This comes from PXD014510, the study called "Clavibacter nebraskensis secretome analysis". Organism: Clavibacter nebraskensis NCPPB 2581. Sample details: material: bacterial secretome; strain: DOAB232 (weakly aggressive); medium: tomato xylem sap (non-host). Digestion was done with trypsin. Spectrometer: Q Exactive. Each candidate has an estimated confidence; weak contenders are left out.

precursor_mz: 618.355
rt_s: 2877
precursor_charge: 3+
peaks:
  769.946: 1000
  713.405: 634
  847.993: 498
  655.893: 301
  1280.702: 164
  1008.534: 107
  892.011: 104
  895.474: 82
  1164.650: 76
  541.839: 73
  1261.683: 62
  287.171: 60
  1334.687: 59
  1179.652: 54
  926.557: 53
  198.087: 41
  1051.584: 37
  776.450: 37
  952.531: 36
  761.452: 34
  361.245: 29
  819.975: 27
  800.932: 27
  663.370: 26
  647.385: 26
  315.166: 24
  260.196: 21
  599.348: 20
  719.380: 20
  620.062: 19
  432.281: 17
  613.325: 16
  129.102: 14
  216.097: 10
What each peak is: y1-H2O 129.102, b3-H2O 198.087, b3 216.097, y2 260.196, a4 287.171, b4 315.166, y3 361.245, y4 432.281, y10 2+ 541.839, y11 2+ 599.348, y12-NH3 2+ 647.385, y12 2+ 655.893, y13 2+ 713.405, y14 2+ 769.946, y16 2+ 847.993, y9 926.557
Candidate: ASGVIDLDRPIANVATLK, 0.99
Modified residues: none; Formula: C81H141N23O26; Theoretical neutral mass: 1852.0418 Da; Bond coverage: 11 of 17; Organism: Clavibacter nebraskensis